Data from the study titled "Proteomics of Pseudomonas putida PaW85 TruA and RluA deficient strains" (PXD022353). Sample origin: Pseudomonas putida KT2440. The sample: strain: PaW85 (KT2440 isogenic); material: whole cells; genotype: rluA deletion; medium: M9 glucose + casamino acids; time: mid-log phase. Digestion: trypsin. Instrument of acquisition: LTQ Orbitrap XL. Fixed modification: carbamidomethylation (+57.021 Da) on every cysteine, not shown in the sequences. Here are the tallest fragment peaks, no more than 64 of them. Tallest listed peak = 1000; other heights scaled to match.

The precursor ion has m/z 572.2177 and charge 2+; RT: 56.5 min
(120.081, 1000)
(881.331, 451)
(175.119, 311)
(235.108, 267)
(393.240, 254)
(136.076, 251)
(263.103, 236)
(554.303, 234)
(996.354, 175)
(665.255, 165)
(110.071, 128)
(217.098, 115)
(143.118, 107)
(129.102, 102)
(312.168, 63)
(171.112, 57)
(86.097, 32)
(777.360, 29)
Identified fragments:
| m/z | ion |
|---|---|
| 175.119 | y1 |
| 665.255 | y5 |
| 881.331 | y7 |
| 996.354 | y8 |
| 263.103 | b2 |
| 235.108 | a2 |
| 120.081 | immonium F |
Top candidate: FDSEDDMER [99%]
Modified residues: none | Elemental formula: C45H66N12O21S | Monoisotopic mass: 1142.4186 Da | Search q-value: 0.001 | From protein: Chromosome partitioning protein ParA (PP_0693, Q88Q05) | Protein positions: 662-670 | Protein's organism: Pseudomonas putida